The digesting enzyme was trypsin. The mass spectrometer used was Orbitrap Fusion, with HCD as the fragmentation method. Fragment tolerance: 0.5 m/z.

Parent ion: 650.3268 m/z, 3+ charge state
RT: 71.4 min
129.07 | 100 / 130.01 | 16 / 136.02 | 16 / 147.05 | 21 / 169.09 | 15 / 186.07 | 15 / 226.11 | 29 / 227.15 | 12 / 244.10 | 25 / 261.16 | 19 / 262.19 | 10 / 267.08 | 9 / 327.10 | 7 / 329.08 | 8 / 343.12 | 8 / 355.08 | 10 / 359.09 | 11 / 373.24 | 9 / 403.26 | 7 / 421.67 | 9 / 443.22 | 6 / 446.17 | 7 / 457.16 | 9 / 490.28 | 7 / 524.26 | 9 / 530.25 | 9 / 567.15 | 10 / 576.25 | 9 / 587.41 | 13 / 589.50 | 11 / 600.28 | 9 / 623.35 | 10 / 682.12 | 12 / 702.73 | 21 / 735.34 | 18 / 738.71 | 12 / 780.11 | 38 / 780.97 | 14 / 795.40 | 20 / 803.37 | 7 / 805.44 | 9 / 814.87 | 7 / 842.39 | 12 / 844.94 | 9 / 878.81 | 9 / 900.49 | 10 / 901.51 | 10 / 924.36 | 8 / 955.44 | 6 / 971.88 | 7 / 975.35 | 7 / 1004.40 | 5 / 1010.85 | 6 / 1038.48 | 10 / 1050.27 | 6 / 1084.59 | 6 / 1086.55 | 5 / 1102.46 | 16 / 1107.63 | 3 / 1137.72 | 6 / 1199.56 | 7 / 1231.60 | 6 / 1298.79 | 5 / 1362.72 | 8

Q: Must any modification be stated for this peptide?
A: None.

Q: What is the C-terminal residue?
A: K = lysine.

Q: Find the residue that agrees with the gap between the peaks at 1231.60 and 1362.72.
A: With a residue mass of 131.04, methionine (M) matches the gap of 131.12.

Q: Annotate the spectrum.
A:
ion	m/z
y1 +K	147.05
y2 +N	261.16
y5 +CIV	576.25
y7 +HE	842.39
y7(2+)	421.67
y8 +L	955.44
y9 +F	1102.46
y10 +E	1231.60
y11 +M	1362.72
y11(2+)	682.12
y13(2+) +PV	780.11
y15(2+) +DK	901.51
b5	587.41
b9	1107.63
b12(2+) +HEC	738.71
b13(2+) +I	795.40
b14(2+) +V	844.94
y1-H2O	129.07
y2-NH3	244.10
y3-NH3	343.12
y9-H2O	1084.59
b3-H2O	373.24

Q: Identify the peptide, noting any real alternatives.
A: FDKPVMEFLHECIVNK [99%]

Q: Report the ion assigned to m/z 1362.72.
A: The signal at m/z 1362.72 is annotated y11: the last 11 residues (MEFLHECIVNK), charge 1+.